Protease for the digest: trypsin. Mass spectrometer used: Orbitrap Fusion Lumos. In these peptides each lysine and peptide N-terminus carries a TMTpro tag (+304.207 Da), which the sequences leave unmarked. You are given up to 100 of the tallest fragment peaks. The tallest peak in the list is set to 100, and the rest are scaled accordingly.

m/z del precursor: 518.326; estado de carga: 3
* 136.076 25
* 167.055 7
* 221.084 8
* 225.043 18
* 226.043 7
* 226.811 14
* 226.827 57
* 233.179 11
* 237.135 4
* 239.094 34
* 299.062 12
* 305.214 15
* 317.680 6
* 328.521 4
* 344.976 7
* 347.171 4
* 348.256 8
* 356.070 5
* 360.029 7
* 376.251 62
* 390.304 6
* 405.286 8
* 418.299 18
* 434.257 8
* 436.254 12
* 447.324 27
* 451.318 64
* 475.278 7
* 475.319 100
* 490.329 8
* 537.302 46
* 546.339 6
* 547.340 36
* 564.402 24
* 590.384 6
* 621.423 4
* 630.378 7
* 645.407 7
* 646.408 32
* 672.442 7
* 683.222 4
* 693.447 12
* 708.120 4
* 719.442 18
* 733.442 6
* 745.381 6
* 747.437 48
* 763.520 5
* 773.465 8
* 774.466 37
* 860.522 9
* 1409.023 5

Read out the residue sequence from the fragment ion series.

Neutral mass 1551.956 Da (precursor m/z 518.326, 3+).

With water plus a proton (19.018) as the starting point, the y ladder from the C-terminus reads:
y1 451.318: +432.300 = K(+304.21)
y2 564.402: +113.084 = L/I
y3 693.447: +129.045 = E
Last y ion to MH+: 859.52 = unidentified residues

From the N-terminus, the b series, with one proton (1.007) as its origin:
b1 436.254: +435.247 = M with the terminal +304.21
b2 537.302: +101.048 = T
b4 747.437: +210.135 = possibly L/I + P (order not shown)
b5 860.522: +113.085 = L/I
Subtract the last b ion from the whole peptide (MH+, less water): 674.43 = unidentified residues

Putting the steps together: MT[gap 210.135]LELK. This is not a full sequence. Mass does not tell L from I, so L stands for either.

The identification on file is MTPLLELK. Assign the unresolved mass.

PL weighs 210.137, for the gap of 210.135.
Calculated mass 1551.956 Da; observed 1551.956 Da.

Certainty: 99%
Peak assignments:
305.214  tag ion
436.254  b1
451.318  y1
537.302  b2
564.402  y2
693.447  y3
719.442  a4
747.437  b4
860.522  b5